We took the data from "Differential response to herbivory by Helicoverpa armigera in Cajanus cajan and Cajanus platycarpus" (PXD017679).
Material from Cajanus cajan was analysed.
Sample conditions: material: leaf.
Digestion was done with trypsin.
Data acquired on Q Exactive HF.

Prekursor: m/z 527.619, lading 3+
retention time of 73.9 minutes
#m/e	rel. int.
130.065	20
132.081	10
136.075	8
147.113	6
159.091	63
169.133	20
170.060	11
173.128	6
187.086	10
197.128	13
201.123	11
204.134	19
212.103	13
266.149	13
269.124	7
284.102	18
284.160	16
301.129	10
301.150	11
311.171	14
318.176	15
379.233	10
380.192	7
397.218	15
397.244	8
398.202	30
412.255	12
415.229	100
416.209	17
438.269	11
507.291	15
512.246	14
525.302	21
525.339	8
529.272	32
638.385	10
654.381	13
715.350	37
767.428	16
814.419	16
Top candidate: [Acetyl]-AKPVSIEVWNPNGK
Confidence: very strong, 99%
Competing matches: nothing close
Chemical formula: C72H113N19O21
Intensity explained: 79%
Cleavages seen: 10 of 13
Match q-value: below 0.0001
Organism: Cajanus cajan
Residues the ladder does not order: A1-V4
Ions assigned: 147.113 -> y1 +K, 204.134 -> y2 +G, 318.176 -> y3 +N, 415.229 -> y4 +P, 529.272 -> y5 +N, 715.350 -> y6 +W, 814.419 -> y7 +V, 438.269 -> b4, 525.302 -> b5 +S, 638.385 -> b6 +I, 767.428 -> b7 +E, 301.150 -> y3-NH3, 397.218 -> y4-H2O, 398.202 -> y4-NH3, 512.246 -> y5-NH3, 507.291 -> b5-H2O, 169.133 -> internal PV-CO, 173.128 -> internal SI-CO, 197.128 -> internal PV, 201.123 -> internal SI, 212.103 -> internal NP, 266.149 -> internal PVS-H2O, 269.124 -> internal PNG, 284.160 -> internal PVS, 301.129 -> internal WN, 397.244 -> internal PVSI, 412.255 -> internal KPVS, 159.091 -> Imm-W